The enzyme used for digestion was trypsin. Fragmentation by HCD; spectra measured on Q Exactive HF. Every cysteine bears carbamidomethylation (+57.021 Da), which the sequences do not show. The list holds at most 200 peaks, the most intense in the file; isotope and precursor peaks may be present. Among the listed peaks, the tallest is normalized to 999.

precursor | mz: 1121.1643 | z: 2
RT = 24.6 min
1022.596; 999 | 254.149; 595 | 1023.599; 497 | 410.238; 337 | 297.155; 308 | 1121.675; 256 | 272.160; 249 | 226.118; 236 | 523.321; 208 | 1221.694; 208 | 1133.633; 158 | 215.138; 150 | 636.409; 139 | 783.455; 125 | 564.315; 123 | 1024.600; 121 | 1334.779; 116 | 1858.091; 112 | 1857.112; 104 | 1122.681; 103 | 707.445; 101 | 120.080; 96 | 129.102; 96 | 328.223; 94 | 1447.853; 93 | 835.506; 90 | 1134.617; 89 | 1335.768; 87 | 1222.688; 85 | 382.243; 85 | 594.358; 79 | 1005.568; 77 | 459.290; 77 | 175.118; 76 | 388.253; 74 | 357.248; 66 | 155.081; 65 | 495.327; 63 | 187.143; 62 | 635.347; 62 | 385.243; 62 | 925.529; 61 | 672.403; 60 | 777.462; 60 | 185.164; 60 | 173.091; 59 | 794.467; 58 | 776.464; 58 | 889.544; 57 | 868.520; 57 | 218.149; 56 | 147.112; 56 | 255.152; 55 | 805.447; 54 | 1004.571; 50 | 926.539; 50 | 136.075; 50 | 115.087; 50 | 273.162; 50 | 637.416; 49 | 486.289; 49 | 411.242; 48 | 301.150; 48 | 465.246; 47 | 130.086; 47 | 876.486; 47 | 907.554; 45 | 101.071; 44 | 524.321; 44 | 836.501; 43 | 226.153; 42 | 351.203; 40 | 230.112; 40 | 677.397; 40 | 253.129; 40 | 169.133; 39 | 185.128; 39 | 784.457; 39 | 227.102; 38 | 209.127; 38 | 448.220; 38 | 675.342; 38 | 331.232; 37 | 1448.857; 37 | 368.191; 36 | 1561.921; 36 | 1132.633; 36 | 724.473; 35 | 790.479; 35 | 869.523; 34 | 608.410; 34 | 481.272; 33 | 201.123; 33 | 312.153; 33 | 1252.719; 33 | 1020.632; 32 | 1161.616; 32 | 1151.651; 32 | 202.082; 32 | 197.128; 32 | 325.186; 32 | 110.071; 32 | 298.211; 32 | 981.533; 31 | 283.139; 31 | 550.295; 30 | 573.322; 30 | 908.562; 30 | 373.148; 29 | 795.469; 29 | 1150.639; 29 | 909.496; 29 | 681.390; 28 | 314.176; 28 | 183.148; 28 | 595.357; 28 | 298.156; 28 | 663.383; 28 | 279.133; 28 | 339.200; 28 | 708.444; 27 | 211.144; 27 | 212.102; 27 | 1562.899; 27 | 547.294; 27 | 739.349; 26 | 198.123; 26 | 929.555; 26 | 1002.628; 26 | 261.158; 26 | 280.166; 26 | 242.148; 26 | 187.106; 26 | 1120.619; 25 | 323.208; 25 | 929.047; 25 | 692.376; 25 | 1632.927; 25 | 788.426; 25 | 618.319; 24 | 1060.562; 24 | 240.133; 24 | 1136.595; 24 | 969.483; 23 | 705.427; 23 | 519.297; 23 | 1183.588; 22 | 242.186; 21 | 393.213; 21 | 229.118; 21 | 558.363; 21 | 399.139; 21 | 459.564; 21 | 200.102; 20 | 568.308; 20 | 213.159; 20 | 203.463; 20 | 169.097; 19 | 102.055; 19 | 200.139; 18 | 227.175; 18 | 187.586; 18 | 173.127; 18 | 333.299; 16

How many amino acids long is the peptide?
23 residues.

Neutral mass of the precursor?
2240.314 Da; that is (m/z − 1.00728) times 2.

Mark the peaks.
[(147.112, "y1 +K"), (218.149, "y2 +A"), (331.232, "y3 +L"), (388.253, "y4 +G"), (459.290, "y5 +A"), (558.363, "y6 +V"), (672.403, "y7 +N"), (868.520, "y9 +PV"), (1022.596, "y11 +PG"), (1150.639, "y12 +Q"), (1221.694, "y13 +A"), (1334.779, "y14 +L"), (1447.853, "y15 +L"), (929.047, "y19++"), (173.091, "b2 +AT"), (272.160, "b3 +V"), (385.243, "b4 +I"), (681.390, "b7 +PQA"), (794.467, "b8 +L"), (907.554, "b9 +L"), (1020.632, "b10 +L"), (129.102, "y1-H2O"), (130.086, "y1-NH3"), (200.139, "y2-H2O"), (201.123, "y2-NH3"), (1005.568, "y11-NH3"), (1133.633, "y12-NH3"), (155.081, "b2-H2O"), (254.149, "b3-H2O"), (663.383, "b7-H2O"), (776.464, "b8-H2O"), (889.544, "b9-H2O"), (1002.628, "b10-H2O"), (357.248, "a4"), (169.133, "int. PV-CO"), (183.148, "int. IP-CO"), (185.128, "int. AL"), (185.164, "int. VI-CO"), (197.128, "int. PV"), (198.123, "int. PQ-CO"), (200.102, "int. QA"), (211.144, "int. IP"), (213.159, "int. VI"), (226.118, "int. PQ"), (227.175, "int. LL"), (242.148, "int. AGL"), (283.139, "int. QPG"), (297.155, "int. PQA"), (298.211, "int. ALL"), (339.200, "int. IPQ"), (351.203, "int. PGPV"), (368.191, "int. GPVN"), (410.238, "int. IPQA"), (465.246, "int. PGPVN"), (481.272, "int. PVNVA"), (523.321, "int. PQALL"), (564.315, "int. PGPVNV"), (636.409, "int. PQALLL"), (101.071, "immonium Q"), (255.152, "b3-H2O isotope"), (273.162, "b3 isotope"), (298.156, "int. PQA isotope"), (411.242, "int. IPQA isotope"), (524.321, "int. PQALL isotope"), (637.416, "int. PQALLL isotope"), (795.469, "b8 isotope"), (869.523, "y9 isotope"), (908.562, "b9 isotope"), (929.555, "y19++ isotope"), (1023.599, "y11 isotope"), (1024.600, "y11 2nd isotope"), (1151.651, "y12 isotope"), (1222.688, "y13 isotope"), (1448.857, "y15 isotope")]

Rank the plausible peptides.
ATVIPQALLLAQPGPVNVAGLAK
ID confidence: 99%
Probably mixed in: NSVIDEVIVCDTIPLSPEIK, 2+, precursor 1121.09. Ions: b2 202.082, b3 301.150, y4 486.289, y5 573.322, y7 783.455